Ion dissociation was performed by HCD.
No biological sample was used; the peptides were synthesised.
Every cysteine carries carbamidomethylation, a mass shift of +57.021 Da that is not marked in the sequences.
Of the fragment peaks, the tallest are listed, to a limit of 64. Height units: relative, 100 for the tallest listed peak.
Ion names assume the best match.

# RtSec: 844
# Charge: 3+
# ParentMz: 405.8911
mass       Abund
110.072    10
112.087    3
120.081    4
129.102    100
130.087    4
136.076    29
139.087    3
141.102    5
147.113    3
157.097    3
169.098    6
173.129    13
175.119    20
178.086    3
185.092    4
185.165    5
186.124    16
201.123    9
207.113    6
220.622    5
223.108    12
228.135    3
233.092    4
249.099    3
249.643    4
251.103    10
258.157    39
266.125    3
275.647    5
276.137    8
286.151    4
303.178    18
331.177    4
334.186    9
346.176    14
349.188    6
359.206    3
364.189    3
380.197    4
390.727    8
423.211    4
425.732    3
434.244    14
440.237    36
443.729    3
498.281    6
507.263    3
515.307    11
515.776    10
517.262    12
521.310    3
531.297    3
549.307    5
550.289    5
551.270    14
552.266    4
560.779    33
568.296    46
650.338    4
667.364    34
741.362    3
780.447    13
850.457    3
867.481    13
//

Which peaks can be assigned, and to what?
y4+ at 568.296 | y3+ at 440.237 | y5+ at 667.364 | Imm-Y at 136.076 | y1+ at 175.119 | y2+ at 303.178 | b2+ at 186.124 | internal YSL-H2O at 346.176 | y7++ at 434.244 | y4-NH3+ at 551.270 | y6+ at 780.447 | y7+ at 867.481 | internal SL-CO at 173.129 | internal YS-CO at 223.108 | y8++ at 515.776 | internal YS at 251.103 | Imm-H at 110.072 | y5++ at 334.186 | internal SL at 201.123 | y6++ at 390.727 | y4-NH3++ at 276.137 | b2-NH3+ at 169.098 | b3+ at 349.188 | y4-H2O+ at 550.289 | b5+ at 549.307 | y3++ at 220.622 | y2-NH3+ at 286.151 | y5-NH3+ at 650.338 | b3-H2O+ at 331.177 | y3-NH3+ at 423.211 | internal YS-H2O at 233.092 | internal YSL at 364.189 | y8-NH3++ at 507.263 | internal VQ at 228.135 | y7-NH3++ at 425.732 | y7-NH3+ at 850.457 | internal QH at 266.125 | Imm-R-NH3 at 112.087 | a5+ at 521.310 | b5-H2O+ at 531.297

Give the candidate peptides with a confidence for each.
GKYSLVQHQR (confidence 99%)

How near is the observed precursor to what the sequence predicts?
The error is -0.4 ppm relative to the theoretical m/z of 405.8913.

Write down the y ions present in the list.
y1, y2, y3, y4, y5, y6, y7 and y8.